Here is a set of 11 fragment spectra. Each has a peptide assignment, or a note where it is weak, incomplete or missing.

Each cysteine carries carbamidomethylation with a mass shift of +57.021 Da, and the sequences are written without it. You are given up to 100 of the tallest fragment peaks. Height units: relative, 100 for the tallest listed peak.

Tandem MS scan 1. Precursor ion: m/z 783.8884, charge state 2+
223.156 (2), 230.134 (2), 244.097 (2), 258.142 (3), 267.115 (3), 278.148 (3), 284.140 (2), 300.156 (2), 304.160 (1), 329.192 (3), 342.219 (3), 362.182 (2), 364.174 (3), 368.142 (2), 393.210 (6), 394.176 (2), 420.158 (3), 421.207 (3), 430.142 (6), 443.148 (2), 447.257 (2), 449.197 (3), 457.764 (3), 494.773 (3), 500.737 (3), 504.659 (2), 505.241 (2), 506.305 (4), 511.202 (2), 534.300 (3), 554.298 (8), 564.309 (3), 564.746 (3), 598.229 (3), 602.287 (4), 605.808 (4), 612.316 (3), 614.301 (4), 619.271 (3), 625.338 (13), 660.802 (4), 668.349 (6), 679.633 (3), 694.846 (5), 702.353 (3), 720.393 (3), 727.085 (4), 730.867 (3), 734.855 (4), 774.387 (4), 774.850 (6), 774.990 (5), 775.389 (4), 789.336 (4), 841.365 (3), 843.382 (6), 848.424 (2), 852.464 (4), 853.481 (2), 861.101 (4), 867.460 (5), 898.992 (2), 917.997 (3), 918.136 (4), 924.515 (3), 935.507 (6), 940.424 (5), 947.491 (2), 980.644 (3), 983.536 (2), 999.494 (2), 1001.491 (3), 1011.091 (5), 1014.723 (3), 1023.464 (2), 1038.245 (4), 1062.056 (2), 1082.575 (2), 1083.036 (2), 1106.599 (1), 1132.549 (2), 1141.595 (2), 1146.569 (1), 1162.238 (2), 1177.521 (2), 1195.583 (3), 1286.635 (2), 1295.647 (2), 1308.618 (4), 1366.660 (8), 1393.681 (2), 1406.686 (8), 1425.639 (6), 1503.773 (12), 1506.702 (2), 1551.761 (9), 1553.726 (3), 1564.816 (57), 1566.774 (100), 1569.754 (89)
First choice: VTGYFM[Oxidation]QVAHLER (prob. 90%)
Identified fragments:
- b3, 258.142
- y2, 304.160
- a4, 393.210
- b4, 421.207
- y4, 554.298
- y5, 625.338
- prec-17(2+), 775.389
- b7, 843.382
- y7, 852.464
- y8-64, 935.507
- y8, 999.494
- y9-64, 1082.575
- y9, 1146.569
- y11, 1366.660
- prec, 1566.774

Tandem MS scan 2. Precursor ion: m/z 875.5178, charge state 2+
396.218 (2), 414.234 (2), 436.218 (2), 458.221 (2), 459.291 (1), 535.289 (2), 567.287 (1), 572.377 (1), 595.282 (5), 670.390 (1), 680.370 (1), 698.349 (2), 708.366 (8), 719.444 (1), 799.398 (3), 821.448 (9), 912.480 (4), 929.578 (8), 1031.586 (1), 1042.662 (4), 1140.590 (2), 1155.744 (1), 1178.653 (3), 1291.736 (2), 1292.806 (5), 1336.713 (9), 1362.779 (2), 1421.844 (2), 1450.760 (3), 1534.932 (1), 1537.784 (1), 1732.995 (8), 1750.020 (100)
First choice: NTIEHLLPLFLAQLK (prob. 99%)
Identified fragments:
- b4, 458.221
- y4, 459.291
- a5, 567.287
- y5, 572.377
- b5, 595.282
- int(PLFLAQ), 670.390
- a6, 680.370
- b6, 708.366
- y6, 719.444
- b7, 821.448
- y8, 929.578
- b9, 1031.586
- y9, 1042.662
- y10, 1155.744
- b10, 1178.653
- b11, 1291.736
- y11, 1292.806
- b12, 1362.779
- y12, 1421.844
- y13, 1534.932
- prec, 1750.020

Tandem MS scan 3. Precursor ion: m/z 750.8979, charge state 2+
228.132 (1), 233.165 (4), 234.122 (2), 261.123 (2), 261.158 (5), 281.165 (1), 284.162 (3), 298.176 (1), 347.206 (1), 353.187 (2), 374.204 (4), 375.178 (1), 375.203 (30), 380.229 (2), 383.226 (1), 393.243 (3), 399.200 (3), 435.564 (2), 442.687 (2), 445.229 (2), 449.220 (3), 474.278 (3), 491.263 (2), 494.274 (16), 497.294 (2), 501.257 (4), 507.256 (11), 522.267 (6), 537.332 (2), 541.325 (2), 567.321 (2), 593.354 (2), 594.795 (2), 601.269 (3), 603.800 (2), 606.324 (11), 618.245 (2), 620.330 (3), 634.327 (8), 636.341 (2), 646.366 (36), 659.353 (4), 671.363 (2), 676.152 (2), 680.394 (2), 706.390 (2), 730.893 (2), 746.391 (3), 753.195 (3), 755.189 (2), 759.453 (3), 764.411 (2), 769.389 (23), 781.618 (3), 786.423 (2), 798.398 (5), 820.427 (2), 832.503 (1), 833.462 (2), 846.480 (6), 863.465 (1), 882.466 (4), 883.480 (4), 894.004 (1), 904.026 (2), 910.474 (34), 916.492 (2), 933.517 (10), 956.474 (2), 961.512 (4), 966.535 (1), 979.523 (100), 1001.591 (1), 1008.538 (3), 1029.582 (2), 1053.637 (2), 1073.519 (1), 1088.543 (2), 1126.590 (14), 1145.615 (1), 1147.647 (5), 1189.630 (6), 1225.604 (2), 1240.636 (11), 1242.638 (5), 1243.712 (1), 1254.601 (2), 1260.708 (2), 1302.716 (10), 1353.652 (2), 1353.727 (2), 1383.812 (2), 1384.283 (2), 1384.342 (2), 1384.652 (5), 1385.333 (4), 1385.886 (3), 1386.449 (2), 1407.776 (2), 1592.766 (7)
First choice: FINFPIYVWSSK (prob. 99%)
Identified fragments:
- int(IN), 228.132
- a2, 233.165
- b2, 261.158
- a3, 347.206
- b3, 375.203
- int(YVW), 449.220
- a4, 494.274
- y4, 507.256
- b4, 522.267
- y5, 606.324
- int(PIYVW), 659.353
- int(PIYVWS), 746.391
- y6, 769.389
- y7, 882.466
- y8-18, 961.512
- y8, 979.523
- y9, 1126.590
- y10, 1240.636
- y11, 1353.727

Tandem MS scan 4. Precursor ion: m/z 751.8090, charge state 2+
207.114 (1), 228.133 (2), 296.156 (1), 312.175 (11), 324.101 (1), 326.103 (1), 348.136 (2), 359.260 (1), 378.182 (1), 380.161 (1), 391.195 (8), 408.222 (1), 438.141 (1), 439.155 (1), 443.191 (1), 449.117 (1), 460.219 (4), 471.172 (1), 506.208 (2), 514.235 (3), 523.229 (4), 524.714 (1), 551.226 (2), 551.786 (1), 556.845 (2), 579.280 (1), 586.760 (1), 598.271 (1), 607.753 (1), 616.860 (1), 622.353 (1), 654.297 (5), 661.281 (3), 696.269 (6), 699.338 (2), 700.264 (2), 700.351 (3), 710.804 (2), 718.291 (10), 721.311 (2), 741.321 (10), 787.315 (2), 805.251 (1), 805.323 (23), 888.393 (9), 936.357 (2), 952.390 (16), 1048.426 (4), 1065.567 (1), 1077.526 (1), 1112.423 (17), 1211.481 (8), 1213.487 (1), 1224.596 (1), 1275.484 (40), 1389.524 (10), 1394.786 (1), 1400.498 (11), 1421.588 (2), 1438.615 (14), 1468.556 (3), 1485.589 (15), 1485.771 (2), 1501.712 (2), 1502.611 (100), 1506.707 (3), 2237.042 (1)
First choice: LNYCFSGM[Oxidation]SDHR (prob. 99%)
Identified fragments:
- b2, 228.133
- y2, 312.175
- b3, 391.195
- int(NYC), 438.141
- y4, 514.235
- a4, 523.229
- b4, 551.226
- y6-64, 654.297
- y6, 718.291
- y7-64, 741.321
- y7-18, 787.315
- y7, 805.323
- y8-64, 888.393
- y8, 952.390
- y9-64, 1048.426
- y9, 1112.423
- y10-64, 1211.481
- y10, 1275.484
- y11, 1389.524
- prec, 1502.611

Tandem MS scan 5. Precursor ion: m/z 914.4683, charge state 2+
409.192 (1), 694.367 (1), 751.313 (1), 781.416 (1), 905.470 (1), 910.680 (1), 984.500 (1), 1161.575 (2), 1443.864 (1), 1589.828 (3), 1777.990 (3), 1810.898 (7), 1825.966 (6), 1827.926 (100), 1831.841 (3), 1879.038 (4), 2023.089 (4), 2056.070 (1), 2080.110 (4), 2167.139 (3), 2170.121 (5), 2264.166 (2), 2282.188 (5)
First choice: RHDYWLLAGIINHGY (prob. 55%); alternatively something else (prob. 45%)
Identified fragments:
- b3, 409.192
- prec-18(2+), 905.470
- b7, 984.500
- b13, 1589.828
- prec, 1827.926

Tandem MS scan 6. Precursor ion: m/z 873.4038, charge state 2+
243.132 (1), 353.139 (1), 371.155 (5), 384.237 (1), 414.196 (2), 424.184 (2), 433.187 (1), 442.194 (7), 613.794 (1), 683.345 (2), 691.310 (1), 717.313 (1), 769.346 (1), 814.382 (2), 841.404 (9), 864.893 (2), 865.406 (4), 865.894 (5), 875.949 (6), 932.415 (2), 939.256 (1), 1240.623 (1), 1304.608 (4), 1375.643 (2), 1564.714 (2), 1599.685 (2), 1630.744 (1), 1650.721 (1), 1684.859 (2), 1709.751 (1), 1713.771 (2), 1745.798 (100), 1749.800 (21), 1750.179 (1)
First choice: PSADAPM[Oxidation]FVMGVNHEK (prob. 90%)
Identified fragments:
- b4, 371.155
- a5, 414.196
- b5-18, 424.184
- b5, 442.194
- y6, 683.345
- b8-64, 769.346
- y7, 814.382
- prec-64(2+), 841.404
- prec-17(2+), 864.893
- b9, 932.415
- y11, 1304.608
- y12, 1375.643
- b15, 1599.685
- y15-18, 1630.744
- prec, 1745.798

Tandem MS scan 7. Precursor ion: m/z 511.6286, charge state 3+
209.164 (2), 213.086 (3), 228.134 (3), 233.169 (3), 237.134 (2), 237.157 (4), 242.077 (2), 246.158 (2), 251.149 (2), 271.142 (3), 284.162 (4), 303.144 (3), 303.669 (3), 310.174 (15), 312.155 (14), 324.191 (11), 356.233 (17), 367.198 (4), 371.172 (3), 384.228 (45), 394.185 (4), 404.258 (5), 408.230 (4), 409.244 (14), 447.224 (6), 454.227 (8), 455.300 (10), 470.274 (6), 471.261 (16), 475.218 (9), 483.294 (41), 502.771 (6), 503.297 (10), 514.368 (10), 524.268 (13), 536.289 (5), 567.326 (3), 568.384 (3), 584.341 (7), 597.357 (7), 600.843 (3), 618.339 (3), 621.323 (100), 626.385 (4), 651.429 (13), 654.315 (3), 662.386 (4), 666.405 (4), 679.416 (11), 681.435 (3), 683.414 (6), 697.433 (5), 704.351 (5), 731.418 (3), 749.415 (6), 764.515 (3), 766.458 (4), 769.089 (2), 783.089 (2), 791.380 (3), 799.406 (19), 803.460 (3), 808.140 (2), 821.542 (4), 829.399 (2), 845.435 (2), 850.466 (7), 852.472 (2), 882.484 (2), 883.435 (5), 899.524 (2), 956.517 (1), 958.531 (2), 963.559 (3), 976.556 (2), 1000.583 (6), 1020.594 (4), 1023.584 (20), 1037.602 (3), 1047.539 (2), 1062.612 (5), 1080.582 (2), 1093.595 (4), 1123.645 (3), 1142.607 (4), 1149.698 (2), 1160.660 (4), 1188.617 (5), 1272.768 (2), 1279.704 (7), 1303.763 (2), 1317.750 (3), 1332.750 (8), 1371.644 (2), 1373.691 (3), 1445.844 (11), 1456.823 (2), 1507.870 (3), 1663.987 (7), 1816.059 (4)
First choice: N[Ammonia-loss]ILFVITKPDVYK (prob. 55%); alternatively something else (prob. 45%)
Identified fragments:
- y2, 310.174
- int(PDV), 312.155
- b3, 324.191
- y3, 409.244
- b4-17, 454.227
- b4, 471.261
- int(PDVY), 475.218
- y4, 524.268
- y5, 621.323
- b6, 683.414
- y6-18, 731.418
- y6, 749.415
- b7-18, 766.458
- y7, 850.466
- y8, 963.559
- y9, 1062.612

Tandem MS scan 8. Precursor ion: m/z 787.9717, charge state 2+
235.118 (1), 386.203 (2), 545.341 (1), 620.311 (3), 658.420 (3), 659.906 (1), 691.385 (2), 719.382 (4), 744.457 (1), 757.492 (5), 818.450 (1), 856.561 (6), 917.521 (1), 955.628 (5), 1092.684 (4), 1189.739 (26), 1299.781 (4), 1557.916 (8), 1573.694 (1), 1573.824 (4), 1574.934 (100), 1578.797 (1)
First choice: SGLQPHVVVLVATVR (prob. 99%)
Identified fragments:
- b4, 386.203
- y5, 545.341
- b6, 620.311
- y6, 658.420
- a7, 691.385
- b7, 719.382
- y14(2+), 744.457
- y7, 757.492
- b8, 818.450
- y8, 856.561
- b9, 917.521
- y9, 955.628
- y10, 1092.684
- y11, 1189.739
- y12-18, 1299.781
- prec, 1574.934

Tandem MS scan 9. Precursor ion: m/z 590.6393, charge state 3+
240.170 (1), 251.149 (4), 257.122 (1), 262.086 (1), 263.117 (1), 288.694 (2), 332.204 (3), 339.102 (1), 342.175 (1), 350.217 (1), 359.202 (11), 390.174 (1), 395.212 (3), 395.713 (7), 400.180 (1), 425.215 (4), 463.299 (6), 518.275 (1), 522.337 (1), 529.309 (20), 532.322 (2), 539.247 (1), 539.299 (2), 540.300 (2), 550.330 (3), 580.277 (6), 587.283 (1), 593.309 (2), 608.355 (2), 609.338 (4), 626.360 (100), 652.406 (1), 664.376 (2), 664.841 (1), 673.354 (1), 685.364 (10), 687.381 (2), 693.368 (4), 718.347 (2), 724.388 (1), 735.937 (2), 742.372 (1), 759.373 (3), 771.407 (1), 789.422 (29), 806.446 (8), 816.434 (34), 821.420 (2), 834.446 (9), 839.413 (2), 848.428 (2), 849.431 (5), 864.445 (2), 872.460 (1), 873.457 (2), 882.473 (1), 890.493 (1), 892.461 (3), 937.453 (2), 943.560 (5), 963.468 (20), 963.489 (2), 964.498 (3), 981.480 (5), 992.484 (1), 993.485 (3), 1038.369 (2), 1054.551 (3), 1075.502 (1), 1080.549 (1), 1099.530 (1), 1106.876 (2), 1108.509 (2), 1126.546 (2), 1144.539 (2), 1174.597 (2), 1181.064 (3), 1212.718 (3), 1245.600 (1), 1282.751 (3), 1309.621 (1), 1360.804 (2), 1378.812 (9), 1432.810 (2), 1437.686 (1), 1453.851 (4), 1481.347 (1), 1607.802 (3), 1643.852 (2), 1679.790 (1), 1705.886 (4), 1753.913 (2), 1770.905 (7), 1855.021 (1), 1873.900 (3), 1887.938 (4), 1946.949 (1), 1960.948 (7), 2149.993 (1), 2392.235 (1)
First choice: HIVLSGGST[Dehydrated]M[Oxidation]YPGLPSR (prob. 50%); alternatively HIVLSGGS[Dehydrated]TM[Oxidation]YPGLPSR (prob. 40%)
The fragments leave the site open.
Identified fragments, assuming the first:
- b2, 251.149
- b3-18, 332.204
- y3-17, 342.175
- b3, 350.217
- y3, 359.202
- y7(2+), 395.212
- b4, 463.299
- a5, 522.337
- y5, 529.309
- b5-18, 532.322
- b5, 550.330
- y6-18, 608.355
- y6-17, 609.338
- y6, 626.360
- b7, 664.376
- y7-18, 771.407
- y7, 789.422
- a9, 806.446
- b9-18, 816.434
- b9, 834.446
- y8-64, 872.460
- b10-18, 963.468
- b10, 981.480
- b11-64, 1080.549
- b11, 1144.539

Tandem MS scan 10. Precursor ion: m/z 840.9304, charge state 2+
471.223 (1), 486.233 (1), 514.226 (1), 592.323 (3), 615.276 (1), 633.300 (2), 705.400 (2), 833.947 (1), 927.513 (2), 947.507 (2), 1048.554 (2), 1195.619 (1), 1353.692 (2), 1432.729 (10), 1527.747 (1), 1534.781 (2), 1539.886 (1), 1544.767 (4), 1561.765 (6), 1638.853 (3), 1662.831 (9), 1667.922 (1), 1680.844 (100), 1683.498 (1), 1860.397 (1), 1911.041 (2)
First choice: FT[Dehydrated]PGTFTNQIQAAFR (prob. 25%); alternatively FTPGT[Dehydrated]FTNQIQAAFR (prob. 10%); alternatively something else (prob. 65%)
The fragments leave the site open.
Identified fragments, assuming the first:
- b5, 486.233
- y5, 592.323
- b6, 633.300
- y6, 705.400
- y8, 947.507
- y9, 1048.554
- y10, 1195.619
- y12, 1353.692
- y13-18, 1432.729
- prec, 1680.844

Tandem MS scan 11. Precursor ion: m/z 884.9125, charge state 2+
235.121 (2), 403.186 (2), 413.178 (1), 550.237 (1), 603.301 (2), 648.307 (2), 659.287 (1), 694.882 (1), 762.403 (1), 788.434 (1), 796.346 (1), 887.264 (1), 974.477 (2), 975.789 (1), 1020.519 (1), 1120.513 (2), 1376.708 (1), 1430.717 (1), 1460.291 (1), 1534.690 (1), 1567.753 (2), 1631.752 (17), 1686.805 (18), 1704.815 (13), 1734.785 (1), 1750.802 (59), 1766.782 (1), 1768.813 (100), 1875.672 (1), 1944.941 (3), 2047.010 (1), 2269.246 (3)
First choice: HPWEVM[Oxidation]PDLYFYR (prob. 90%)
Identified fragments:
- b2, 235.121
- b3-18, 403.186
- b4, 550.237
- y4, 648.307
- b6, 796.346
- y8, 1120.513
- y11, 1534.690
- y12-64, 1567.753
- y12, 1631.752
- prec, 1768.813

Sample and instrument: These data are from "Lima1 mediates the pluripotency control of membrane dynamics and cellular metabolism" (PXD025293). Organism: Mus musculus. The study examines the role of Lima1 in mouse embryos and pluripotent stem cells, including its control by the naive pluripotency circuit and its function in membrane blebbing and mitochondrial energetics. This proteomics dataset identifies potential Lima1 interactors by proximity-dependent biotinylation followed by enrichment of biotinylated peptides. Peptides were generated by digestion with trypsin. Instrument for these spectra: timsTOF Pro. Note that fragments of known charge are reported as if singly charged.